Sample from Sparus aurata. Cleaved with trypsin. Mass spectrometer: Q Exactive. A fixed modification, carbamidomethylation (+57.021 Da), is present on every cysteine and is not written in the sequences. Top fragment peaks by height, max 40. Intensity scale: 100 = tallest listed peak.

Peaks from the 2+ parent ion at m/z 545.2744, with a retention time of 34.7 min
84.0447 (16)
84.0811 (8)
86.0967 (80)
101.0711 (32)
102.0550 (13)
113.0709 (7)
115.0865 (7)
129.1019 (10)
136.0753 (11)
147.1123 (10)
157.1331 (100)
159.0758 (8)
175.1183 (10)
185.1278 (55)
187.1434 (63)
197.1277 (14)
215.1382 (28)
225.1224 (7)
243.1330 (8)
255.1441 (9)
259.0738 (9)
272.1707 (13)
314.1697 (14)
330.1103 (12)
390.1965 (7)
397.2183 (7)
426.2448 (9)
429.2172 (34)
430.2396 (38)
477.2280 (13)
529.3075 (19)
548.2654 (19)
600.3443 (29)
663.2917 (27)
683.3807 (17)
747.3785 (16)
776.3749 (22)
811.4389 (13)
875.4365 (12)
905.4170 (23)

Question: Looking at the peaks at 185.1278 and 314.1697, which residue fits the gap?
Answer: It works out to 129.0419, which fits glutamate (E) (residue mass 129.0426).

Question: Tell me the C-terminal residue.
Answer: K = lysine.

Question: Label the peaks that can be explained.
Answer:
imm E-H2O 84.0447
imm K-NH3 84.0811
imm L/I 86.0967
imm E 102.0550
y1-H2O 129.1019
y1 147.1123
a2 157.1331
internal AS 159.0758
b2 185.1278
internal LE-H2O 225.1224
internal LE 243.1330
b3 314.1697
y3 390.1965
y4 477.2280
y5 548.2654
y6 663.2917
y7 776.3749
y8 905.4170

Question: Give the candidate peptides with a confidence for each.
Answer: {"ALELDASNEK": "99%"}
Looks chimeric with: TLQM(ox)AVSAPR (2+), giving y1 175.1183, b2 215.1382, y2 272.1707, y4 430.2396, y5 529.3075, y6 600.3443, y7 747.3785, y8 875.4365